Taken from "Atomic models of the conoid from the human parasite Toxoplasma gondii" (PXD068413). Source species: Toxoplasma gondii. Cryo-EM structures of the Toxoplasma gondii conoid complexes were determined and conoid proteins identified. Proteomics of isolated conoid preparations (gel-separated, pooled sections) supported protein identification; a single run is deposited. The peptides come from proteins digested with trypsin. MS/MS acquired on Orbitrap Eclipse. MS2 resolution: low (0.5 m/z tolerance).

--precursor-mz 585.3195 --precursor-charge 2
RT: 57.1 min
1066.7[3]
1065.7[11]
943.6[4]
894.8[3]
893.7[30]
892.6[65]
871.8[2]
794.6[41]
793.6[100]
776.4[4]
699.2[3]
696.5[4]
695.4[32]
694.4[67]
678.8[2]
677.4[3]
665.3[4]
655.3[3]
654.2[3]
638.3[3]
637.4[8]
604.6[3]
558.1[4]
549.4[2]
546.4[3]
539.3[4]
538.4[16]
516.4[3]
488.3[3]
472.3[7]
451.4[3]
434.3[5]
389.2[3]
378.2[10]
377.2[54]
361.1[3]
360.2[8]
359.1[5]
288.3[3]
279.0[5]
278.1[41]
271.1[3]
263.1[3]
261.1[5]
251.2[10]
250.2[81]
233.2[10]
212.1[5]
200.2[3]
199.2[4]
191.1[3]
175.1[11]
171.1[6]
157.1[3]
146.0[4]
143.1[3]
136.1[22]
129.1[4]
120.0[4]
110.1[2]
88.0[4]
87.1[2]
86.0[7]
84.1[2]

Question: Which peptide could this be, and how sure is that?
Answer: NYVVGVSYLR
Confidence: 0.99

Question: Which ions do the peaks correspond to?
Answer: 175.1 y1, 288.3 y2, 451.4 y3, 538.4 y4, 637.4 y5, 694.4 y6, 793.6 y7, 892.6 y8, 278.1 b2, 377.2 b3, 157.1 y1-H2O, 271.1 y2-NH3, 434.3 y3-NH3, 677.4 y6-NH3, 776.4 y7-NH3, 261.1 b2-NH3, 359.1 b3-H2O, 360.2 b3-NH3, 516.4 b5-NH3, 250.2 a2, 136.1 immonium Y, 378.2 b3 13C, 539.3 y4 13C, 638.3 y5 13C, 695.4 y6 13C, 794.6 y7 13C, 893.7 y8 13C

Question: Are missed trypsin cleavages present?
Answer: No missed sites.